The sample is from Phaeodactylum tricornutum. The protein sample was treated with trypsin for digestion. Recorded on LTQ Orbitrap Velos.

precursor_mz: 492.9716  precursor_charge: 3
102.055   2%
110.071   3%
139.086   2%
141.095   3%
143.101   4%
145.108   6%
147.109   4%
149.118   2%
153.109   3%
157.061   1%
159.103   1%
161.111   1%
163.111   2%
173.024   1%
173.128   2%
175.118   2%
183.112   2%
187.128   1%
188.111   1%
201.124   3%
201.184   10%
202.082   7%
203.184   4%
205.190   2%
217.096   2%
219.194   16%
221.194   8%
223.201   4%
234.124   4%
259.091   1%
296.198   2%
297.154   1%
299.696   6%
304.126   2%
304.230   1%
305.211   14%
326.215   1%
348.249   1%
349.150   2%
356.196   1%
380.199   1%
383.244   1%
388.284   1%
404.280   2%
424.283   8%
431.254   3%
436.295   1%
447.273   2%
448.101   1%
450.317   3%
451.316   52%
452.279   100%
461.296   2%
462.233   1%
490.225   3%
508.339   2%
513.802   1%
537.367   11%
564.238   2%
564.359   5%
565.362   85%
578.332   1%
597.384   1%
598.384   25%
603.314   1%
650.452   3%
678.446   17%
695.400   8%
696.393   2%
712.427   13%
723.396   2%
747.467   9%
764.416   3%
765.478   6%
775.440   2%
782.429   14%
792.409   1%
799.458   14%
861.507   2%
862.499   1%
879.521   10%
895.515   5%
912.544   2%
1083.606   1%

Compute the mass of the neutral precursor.
Neutral mass: 1475.893 Da; formula: (m/z − 1.00728) × 3.

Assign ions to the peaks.
451.316 → y1+ +K[iTRAQ8plex]
598.384 → y2+ +F
299.696 → y2++
712.427 → y3+ +N
799.458 → y4+ +S
912.544 → y5+ +L
452.279 → b1+ +[iTRAQ8plex]-F
565.362 → b2+ +I
678.446 → b3+ +L
765.478 → b4+ +S
879.521 → b5+ +N
695.400 → y3-NH3+
782.429 → y4-NH3+
895.515 → y5-NH3+
747.467 → b4-H2O+
861.507 → b5-H2O+
862.499 → b5-NH3+
424.283 → a1+
537.367 → a2+
650.452 → a3+
173.128 → internal-LS-CO
183.112 → internal-LS-H2O
201.124 → internal-LS
202.082 → internal-SN
349.150 → internal-SNF
462.233 → internal-LSNF
305.211 → intact tag

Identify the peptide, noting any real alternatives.
* [iTRAQ8plex]-FILSNFK[iTRAQ8plex] - 99%

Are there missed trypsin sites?
The peptide contains none.